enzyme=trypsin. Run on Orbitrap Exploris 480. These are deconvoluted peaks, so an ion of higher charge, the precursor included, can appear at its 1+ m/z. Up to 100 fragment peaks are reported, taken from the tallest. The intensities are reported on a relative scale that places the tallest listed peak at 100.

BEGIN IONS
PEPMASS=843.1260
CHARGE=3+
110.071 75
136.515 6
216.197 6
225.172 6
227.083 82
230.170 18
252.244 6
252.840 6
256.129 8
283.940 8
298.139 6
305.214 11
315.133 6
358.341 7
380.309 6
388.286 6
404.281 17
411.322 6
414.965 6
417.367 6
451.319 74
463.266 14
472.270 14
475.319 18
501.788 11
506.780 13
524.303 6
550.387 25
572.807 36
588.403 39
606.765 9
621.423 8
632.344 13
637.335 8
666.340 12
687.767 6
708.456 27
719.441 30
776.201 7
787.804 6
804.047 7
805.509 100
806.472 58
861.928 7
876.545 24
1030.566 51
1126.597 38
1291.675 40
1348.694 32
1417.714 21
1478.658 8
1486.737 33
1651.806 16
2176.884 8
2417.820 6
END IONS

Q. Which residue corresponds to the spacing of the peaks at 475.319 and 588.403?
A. gap=113.084; residue=leucine or isoleucine (L/I); residue mass=113.084

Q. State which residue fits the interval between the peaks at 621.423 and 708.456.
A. The separation is 87.033, consistent with serine (S) at residue mass 87.032.

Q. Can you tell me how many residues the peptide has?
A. 19 residues in total.

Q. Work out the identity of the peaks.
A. [(451.319, "y(1)"), (550.387, "y(2)"), (621.423, "y(3)"), (708.456, "y(4)"), (805.509, "y(5)"), (876.545, "y(6)"), (404.281, "b(1)"), (475.319, "b(2)"), (588.403, "b(3)"), (719.441, "b(4)"), (806.472, "b(5)"), (472.270, "b(6)++"), (1030.566, "b(7)"), (572.807, "b(8)++"), (1291.675, "b(9)"), (1348.694, "b(10)"), (1651.806, "b(13)"), (861.928, "b(14)++"), (463.266, "b(6)-H2O++"), (506.780, "b(7)-H2O++"), (1126.597, "b(8)-H2O"), (637.335, "b(9)-H2O++"), (666.340, "b(10)-NH3++"), (1417.714, "b(11)-H2O"), (256.129, "internal APS"), (298.139, "internal EAP"), (110.071, "Imm-H"), (305.214, "cleaved tag")]

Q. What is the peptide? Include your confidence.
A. [TMTpro]-VALMSHSNFGSSEAPSAVK[TMTpro]
Est. probability: 90%

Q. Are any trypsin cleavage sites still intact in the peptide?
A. Zero missed sites.

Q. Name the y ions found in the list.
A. y1, y2, y3, y4, y5 and y6.

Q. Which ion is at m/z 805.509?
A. m/z: 805.509 | Ion: y(5) | Description: the last 5 residues (PSAVK), charge 1+

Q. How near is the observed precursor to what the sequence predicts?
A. The calculated m/z equals 843.1205; accordingly, the error equals +6.5 ppm.